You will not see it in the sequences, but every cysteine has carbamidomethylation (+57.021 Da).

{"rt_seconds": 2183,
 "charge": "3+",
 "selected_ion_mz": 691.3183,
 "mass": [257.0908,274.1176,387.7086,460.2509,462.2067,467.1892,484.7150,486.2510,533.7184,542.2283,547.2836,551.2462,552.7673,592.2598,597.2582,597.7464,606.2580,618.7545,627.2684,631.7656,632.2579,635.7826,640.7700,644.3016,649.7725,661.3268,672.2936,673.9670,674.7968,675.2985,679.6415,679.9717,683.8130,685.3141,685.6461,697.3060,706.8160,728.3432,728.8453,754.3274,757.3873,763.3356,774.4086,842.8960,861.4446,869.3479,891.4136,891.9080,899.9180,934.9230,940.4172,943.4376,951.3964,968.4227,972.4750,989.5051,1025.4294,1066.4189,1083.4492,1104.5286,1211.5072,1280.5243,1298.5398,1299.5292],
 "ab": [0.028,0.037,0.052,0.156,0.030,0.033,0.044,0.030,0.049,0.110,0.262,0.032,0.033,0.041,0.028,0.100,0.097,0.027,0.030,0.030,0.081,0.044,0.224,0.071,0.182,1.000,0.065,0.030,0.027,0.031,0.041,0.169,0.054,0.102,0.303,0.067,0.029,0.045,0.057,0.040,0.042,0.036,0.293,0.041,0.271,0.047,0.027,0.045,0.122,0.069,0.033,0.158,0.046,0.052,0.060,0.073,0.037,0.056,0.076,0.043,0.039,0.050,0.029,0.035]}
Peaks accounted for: 460.2509 = y4, 547.2836 = y5 +S, 661.3268 = y6 +N, 774.4086 = y7 +I, 387.7086 = y7++, 861.4446 = y8 +S, 989.5051 = y9 +Q, 1104.5286 = y10 +D, 552.7673 = y10++, 728.3432 = y13++ +HDV, 842.8960 = y15++ +TQ, 899.9180 = y16++ +N, 943.4376 = y17++ +S, 274.1176 = b2 +WS, 754.3274 = b6, 869.3479 = b7 +D, 968.4227 = b8 +V, 484.7150 = b8++, 1083.4492 = b9 +D, 542.2283 = b9++, 1211.5072 = b10 +Q, 606.2580 = b10++, 1298.5398 = b11 +S, 649.7725 = b11++, 763.3356 = b13++ +IN, 891.9080 = b16++ +SGL, 644.3016 = y6-NH3, 757.3873 = y7-NH3, 972.4750 = y9-NH3, 486.2510 = y9-H2O++, 891.4136 = y16-NH3++, 934.9230 = y17-NH3++, 951.3964 = b8-NH3, 1066.4189 = b9-NH3, 533.7184 = b9-NH3++, 597.2582 = b10-H2O++, 597.7464 = b10-NH3++, 1280.5243 = b11-H2O, 640.7700 = b11-H2O++, 697.3060 = b12-H2O++, 940.4172 = b17-H2O++, 685.3141 = precursor-H2O+++, 685.6461 = precursor-NH3+++, 467.1892 = int HDVD, 728.8453 = y13++ 13C
Proposed peptide: WSNTQHDVDQSINSGLDR
Chance of being right: 99%
Next best: nothing close
Calculated mass: 2070.9355 Da
Error: -1.2 ppm
Explained intensity: 85%
Observed mass: 2070.933 Da

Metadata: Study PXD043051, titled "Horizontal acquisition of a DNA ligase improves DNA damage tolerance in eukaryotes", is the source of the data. Source organism: Adineta vaga. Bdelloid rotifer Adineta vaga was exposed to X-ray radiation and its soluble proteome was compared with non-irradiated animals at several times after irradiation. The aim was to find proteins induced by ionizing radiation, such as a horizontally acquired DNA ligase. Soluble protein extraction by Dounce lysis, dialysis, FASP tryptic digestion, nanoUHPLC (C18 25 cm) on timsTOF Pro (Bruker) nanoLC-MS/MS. Experimental condition: material: whole animal soluble protein extract. Peptides were produced with trypsin as the protease. The data come from timsTOF Pro.